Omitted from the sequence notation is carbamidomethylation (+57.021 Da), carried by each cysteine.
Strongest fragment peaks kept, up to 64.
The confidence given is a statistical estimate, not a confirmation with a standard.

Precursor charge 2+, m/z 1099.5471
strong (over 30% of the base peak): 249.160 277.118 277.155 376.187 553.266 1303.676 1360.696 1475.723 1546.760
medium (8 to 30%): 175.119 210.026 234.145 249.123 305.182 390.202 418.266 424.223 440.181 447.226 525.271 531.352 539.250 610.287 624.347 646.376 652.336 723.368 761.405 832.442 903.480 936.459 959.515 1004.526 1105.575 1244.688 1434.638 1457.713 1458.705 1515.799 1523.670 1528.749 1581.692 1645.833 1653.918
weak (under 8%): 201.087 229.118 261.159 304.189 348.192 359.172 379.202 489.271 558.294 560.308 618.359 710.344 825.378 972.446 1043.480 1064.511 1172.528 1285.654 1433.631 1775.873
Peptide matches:
1) YIFEVAN(+0.98)GPTTTAADDILASK	very high
PTMs: deamidation on N7
Elemental formula: C98H152N22O35
Error: +0.3 ppm
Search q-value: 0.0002
From protein: NADP-specific glutamate dehydrogenase (gdhA, P54386)
Protein positions: 318-338
Protein's organism: Synechocystis sp.
Ions assigned:
- 234.15: y(2)
- 305.18: y(3)
- 418.27: y(4)
- 531.35: y(5)
- 646.38: y(6)
- 761.41: y(7)
- 832.44: y(8)
- 903.48: y(9)
- 1004.53: y(10)
- 1105.58: y(11)
- 1303.68: y(13)
- 1360.70: y(14)
- 1475.72: y(15)
- 1546.76: y(16)
- 1645.83: y(17)
- 277.16: b(2)
- 424.22: b(3)
- 553.27: b(4)
- 652.34: b(5)
- 723.37: b(6)
- 1285.65: y(13)-H2O
- 1457.71: y(15)-H2O
- 1458.71: y(15)-NH3
- 1528.75: y(16)-H2O
- 249.16: a(2)
- 525.27: a(4)
- 229.12: internal EV
- 249.12: internal FE-CO
- 261.16: internal IF
- 277.12: internal FE
- 376.19: internal FEV
- 390.20: internal IFE
- 447.23: internal FEVA
- 489.27: internal IFEV

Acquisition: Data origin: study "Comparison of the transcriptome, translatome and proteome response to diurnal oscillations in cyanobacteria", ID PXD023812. Taxonomy: Synechocystis sp. PCC 6803 substr. GT-I. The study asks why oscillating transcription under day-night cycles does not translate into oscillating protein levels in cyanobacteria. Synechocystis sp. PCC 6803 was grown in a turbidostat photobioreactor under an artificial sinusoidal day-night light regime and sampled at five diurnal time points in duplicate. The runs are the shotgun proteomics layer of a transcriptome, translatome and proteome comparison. The sample: strain: PCC 6803 substrain GT-I; material: cells; medium: BG-11; setting: turbidostat photobioreactor, artificial day-night light regime, 7% CO2. Digestion was done with trypsin. Tandem mass spectra were obtained on Q Exactive HF by means of HCD fragmentation.